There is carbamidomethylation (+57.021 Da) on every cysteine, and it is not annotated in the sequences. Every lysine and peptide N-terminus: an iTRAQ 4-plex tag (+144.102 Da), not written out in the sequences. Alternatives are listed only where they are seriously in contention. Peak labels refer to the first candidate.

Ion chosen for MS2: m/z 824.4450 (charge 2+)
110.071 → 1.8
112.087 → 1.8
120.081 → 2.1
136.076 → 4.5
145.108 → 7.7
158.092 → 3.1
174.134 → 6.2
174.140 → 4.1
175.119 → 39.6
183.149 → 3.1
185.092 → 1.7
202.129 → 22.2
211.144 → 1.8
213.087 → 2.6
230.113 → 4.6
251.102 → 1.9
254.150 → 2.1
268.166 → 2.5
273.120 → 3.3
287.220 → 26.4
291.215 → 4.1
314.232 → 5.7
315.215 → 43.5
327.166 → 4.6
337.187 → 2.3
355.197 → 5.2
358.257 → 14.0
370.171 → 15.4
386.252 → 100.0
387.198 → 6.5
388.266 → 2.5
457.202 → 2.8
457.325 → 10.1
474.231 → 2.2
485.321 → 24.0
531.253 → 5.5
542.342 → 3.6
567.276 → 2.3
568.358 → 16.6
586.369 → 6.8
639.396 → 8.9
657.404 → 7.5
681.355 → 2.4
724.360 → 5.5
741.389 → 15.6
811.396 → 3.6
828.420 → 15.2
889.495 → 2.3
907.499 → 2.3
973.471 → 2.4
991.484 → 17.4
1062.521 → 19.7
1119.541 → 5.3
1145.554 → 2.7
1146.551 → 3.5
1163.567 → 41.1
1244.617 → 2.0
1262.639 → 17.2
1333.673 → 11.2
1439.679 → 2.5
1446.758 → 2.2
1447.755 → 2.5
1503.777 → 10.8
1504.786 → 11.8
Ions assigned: 175.119 y1 +R | 387.198 y3 +PD | 474.231 y4 +S | 531.253 y5 +G | 741.389 y7 +PL | 828.420 y8 +S | 991.484 y9 +Y | 1062.521 y10 +A | 1163.567 y11 +T | 1262.639 y12 +V | 1333.673 y13 +A | 1446.758 y14 +I | 202.129 b1 +G | 315.215 b2 +I | 386.252 b3 +A | 485.321 b4 +V | 586.369 b5 +T | 657.404 b6 +A | 907.499 b8 +YS | 158.092 y1-NH3 | 273.120 y2-NH3 | 370.171 y3-NH3 | 457.202 y4-NH3 | 724.360 y7-NH3 | 811.396 y8-NH3 | 973.471 y9-H2O | 1145.554 y11-H2O | 1146.551 y11-NH3 | 1244.617 y12-H2O | 568.358 b5-H2O | 639.396 b6-H2O | 889.495 b8-H2O | 174.134 a1 | 287.220 a2 | 358.257 a3 | 457.325 a4 | 183.149 int PL-CO | 185.092 int SP | 211.144 int PL | 213.087 int PD | 251.102 int YS | 268.166 int PLG | 355.197 int SPLG | 567.276 int PLGSPD | 112.087 immonium R-NH3 | 136.076 immonium Y | 145.108 tag ion | 1447.755 y14 isotope
Possible identities:
1. GIAVTAYSPLGSPDR: secure, 99%
Mods: only the fixed ones
Error: +0.3 ppm
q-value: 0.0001
From protein: Aldo-keto reductase family 1 member B7 (Akr1b7, P21300)
Protein positions: 204-218
Measured neutral mass: 1646.875 Da
Stretches of unproven order: P9-L10, P13-D14

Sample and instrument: Species: Mus musculus. The protease used was trypsin. The peptides were measured on Q Exactive.